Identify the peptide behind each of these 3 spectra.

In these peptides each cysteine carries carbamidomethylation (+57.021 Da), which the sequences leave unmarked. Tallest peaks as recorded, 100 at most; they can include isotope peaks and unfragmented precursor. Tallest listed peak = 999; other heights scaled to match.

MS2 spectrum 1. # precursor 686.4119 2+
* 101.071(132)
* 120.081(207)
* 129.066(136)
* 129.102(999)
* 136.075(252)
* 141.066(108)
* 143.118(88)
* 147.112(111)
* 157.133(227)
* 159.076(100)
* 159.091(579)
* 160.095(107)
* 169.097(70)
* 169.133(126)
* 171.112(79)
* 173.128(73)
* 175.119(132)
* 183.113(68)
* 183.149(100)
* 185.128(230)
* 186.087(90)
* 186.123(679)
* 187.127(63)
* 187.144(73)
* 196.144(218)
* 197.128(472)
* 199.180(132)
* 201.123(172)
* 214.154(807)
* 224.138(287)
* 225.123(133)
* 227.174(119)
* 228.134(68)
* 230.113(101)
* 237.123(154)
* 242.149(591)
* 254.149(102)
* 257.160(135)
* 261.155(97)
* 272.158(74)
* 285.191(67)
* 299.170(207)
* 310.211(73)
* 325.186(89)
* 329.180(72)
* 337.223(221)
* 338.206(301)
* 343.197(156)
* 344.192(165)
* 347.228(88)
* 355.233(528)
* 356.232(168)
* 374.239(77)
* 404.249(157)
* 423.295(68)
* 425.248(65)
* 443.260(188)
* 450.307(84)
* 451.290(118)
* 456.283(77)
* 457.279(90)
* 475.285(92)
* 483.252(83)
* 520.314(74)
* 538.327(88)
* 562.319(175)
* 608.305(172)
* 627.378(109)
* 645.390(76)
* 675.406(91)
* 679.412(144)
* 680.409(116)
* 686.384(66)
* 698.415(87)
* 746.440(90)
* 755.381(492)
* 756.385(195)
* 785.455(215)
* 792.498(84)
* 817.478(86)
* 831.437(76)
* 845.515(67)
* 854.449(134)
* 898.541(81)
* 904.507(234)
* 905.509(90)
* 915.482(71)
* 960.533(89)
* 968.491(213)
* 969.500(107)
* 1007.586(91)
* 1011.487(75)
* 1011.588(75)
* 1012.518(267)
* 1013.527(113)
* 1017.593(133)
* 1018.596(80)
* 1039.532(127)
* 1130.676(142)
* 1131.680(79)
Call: QLLTKELANTIK [0.98]
PTMs: none | Formula: C61H110N16O19 | Precursor mass error: -3.0 ppm | Source protein: Protein S100-A12 (S100A12, P80511) | Position in protein: 35-46
What each peak is: 101.071: a1, 129.102: y1-H2O, 147.112: y1, 214.154: a2, 224.138: b2-H2O, 225.123: b2-NH3, 242.149: b2, 299.170: internal LAN, 329.180: internal NTI, 337.223: b3-H2O, 338.206: b3-NH3, 355.233: b3, 456.283: b4, 457.279: y4-H2O, 475.285: y4, 898.541: y8-H2O, 1011.588: b9, 1017.593: y9, 1018.596: y9 iso1, 1130.676: y10, 1131.680: y10 iso1

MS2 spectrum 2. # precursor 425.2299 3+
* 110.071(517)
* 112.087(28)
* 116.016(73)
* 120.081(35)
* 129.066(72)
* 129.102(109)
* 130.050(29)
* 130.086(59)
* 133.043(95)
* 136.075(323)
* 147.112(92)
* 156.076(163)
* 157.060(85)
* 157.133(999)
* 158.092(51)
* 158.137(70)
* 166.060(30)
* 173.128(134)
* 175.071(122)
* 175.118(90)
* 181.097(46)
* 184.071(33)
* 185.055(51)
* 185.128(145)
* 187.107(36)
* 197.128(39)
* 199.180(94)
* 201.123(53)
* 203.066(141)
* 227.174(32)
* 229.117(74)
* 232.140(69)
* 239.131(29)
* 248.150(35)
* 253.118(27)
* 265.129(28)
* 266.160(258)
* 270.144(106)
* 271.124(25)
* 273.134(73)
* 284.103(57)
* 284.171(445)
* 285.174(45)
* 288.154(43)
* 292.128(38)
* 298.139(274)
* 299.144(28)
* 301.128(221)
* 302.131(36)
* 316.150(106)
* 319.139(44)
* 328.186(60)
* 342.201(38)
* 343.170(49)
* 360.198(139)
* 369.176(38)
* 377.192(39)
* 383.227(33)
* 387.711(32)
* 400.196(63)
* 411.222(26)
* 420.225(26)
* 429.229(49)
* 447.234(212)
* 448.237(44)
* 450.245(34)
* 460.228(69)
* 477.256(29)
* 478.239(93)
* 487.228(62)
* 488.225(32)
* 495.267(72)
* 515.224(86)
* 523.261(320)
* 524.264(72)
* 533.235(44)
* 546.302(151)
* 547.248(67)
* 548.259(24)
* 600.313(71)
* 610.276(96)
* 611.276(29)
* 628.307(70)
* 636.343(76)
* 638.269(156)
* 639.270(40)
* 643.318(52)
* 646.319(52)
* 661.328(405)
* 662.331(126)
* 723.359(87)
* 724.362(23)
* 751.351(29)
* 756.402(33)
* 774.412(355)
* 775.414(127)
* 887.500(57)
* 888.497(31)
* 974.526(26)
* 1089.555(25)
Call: EVASLDLVSQGR [0.90]; else EVASLLDVSQGR [0.05]
PTMs: none | Formula: C53H92N16O20 | Precursor mass error: +0.4 ppm | Source protein: Conserved protein (Rv3079c, I6XG43) | Position in protein: 97-108
What each peak is, taking the likeliest candidate: 112.087: imm. R-NH3, 158.092: y1-NH3, 175.118: y1, 201.123: a2, 229.117: b2, 232.140: y2, 343.170: y3-NH3, 360.198: y3, 369.176: b4-H2O, 387.711: y7++, 429.229: y4-H2O, 447.234: y4, 448.237: y4 iso1, 546.302: y5, 756.402: y7-H2O, 774.412: y7, 775.414: y7 iso1, 887.500: y8, 888.497: y8 iso1, 974.526: y9

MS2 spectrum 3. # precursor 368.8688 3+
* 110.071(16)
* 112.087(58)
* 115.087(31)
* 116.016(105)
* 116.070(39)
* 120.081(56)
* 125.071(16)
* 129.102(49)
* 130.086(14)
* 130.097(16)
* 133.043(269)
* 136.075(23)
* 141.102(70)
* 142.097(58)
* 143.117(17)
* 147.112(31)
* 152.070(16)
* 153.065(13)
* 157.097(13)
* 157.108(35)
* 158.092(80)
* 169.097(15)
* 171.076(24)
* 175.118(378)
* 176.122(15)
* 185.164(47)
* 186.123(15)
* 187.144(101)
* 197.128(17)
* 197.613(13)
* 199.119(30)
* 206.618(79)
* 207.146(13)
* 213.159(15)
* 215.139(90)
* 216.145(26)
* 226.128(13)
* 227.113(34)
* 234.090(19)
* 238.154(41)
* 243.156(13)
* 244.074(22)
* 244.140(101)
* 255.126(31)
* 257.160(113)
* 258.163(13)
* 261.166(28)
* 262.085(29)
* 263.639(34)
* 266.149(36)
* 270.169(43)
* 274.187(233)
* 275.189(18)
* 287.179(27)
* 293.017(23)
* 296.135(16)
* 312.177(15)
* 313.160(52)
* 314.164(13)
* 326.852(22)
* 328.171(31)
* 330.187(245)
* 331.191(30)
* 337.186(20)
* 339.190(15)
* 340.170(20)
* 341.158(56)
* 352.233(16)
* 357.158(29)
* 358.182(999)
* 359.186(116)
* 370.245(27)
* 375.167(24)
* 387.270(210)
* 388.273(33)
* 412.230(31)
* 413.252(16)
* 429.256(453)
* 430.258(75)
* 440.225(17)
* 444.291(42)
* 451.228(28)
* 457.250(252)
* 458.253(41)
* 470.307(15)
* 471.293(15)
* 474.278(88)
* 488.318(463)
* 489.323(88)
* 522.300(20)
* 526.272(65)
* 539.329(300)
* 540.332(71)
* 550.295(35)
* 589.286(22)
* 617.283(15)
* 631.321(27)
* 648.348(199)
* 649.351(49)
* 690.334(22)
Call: RSNVCTLVR [0.99]
PTMs: only the fixed ones | Formula: C44H81N17O14S | Precursor mass error: -2.2 ppm | Source protein: Neutrophil elastase (ELANE, P08246) | Position in protein: 183-191
What each peak is: 112.087: imm. R-NH3, 133.043: imm. C(cam), 157.108: y1-H2O, 158.092: y1-NH3, 175.118: y1, 176.122: y1 iso1, 185.164: internal LV-CO, 187.144: internal TL-CO, 197.128: internal TL-H2O, 213.159: internal LV, 215.139: internal TL, 216.145: a2, 226.128: b2-H2O, 227.113: b2-NH3, 234.090: internal CT-CO, 244.074: internal CT-H2O, 244.140: b2, 257.160: y2-NH3, 258.163: y2-NH3 iso1, 262.085: internal CT, 274.187: y2, 275.189: y2 iso1, 330.187: a3, 331.191: a3 iso1, 340.170: b3-H2O, 341.158: b3-NH3, 357.158: internal CTL-H2O, 358.182: b3, 359.186: b3 iso1, 375.167: internal CTL, 387.270: y3, 388.273: y3 iso1, 429.256: a4, 430.258: a4 iso1, 440.225: b4-NH3, 457.250: b4, 458.253: b4 iso1, 470.307: y4-H2O, 471.293: y4-NH3, 488.318: y4, 489.323: y4 iso1, 589.286: a5, 617.283: b5, 631.321: y5-NH3, 648.348: y5, 649.351: y5 iso1

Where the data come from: Species in the dataset: Mycobacterium tuberculosis and Homo sapiens. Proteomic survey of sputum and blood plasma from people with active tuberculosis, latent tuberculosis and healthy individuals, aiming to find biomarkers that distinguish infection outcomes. Enzyme: trypsin. How were the spectra acquired? On Q Exactive, using HCD.